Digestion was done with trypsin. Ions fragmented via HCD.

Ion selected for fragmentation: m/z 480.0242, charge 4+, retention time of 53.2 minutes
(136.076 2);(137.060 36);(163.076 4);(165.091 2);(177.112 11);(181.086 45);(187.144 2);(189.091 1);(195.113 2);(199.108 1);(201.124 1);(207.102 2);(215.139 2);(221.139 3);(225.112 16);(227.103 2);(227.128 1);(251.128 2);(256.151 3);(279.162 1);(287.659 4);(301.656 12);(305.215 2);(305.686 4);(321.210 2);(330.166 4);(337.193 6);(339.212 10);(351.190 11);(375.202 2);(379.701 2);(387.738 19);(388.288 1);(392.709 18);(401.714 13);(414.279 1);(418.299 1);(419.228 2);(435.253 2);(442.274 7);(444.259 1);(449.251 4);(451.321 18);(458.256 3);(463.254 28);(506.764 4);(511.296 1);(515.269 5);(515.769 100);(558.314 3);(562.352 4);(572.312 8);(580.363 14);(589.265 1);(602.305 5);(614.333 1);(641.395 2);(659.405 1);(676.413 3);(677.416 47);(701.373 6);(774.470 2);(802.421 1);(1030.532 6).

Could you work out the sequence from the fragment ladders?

The precursor's neutral mass is 1916.068 Da, given m/z 480.0242 and charge 4+.

y series | from C-terminus | start H2O + H+ (19.018):
y1 451.321: +432.303 = K(+304.21)
y2 580.363: +129.042 = E
y3 677.416: +97.053 = P
y4 774.470: +97.054 = P
From: last y ion; to: whole peptide (MH+); difference: 1142.60 = a gap that this step does not resolve

The b series goes from the N-terminus, and its starting value is a proton (1.007):
b1 442.274: +441.267 = H with the terminal +304.21
b2 602.305: +160.031 = C(+57.02)
b3 701.373: +99.068 = V
b4 802.421: +101.048 = T
b6 1030.532: +228.111 = a gap, perhaps D + L/I, or E + V, or M + P

The complement of y 774.470 lies 113.08 from b 1030.532: L/I

That gives [TMTpro]-HC[Carbamidomethyl]VT<gap 228.111>LPPEK[TMTpro]; these steps do not settle the rest. L stands for leucine or isoleucine, which have the same mass.

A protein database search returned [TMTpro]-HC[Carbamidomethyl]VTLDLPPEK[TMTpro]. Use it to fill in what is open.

LD accounts for the 228.111 gap (calc. 228.111).
Its calculated mass is 1916.069 Da, and the precursor gives 1916.068.

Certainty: firm, 99%
Ions assigned: 451.321 is y1 | 580.363 is y2 | 677.416 is y3 | 339.212 is y3²⁺ | 774.470 is y4 | 387.738 is y4²⁺ | 442.274 is b1 | 602.305 is b2 | 301.656 is b2²⁺ | 701.373 is b3 | 351.190 is b3²⁺ | 802.421 is b4 | 401.714 is b4²⁺ | 458.256 is b5²⁺ | 1030.532 is b6 | 515.769 is b6²⁺ | 572.312 is b7²⁺ | 562.352 is y2-H2O | 659.405 is y3-H2O | 392.709 is b4-H2O²⁺ | 449.251 is b5-H2O²⁺ | 506.764 is b6-H2O²⁺ | 414.279 is a1 | 187.144 is int TL-CO | 195.113 is int PP | 199.108 is int PE-CO | 201.124 is int VT | 215.139 is int TL | 227.103 is int PE | 330.166 is int TLD | 305.215 is cleaved tag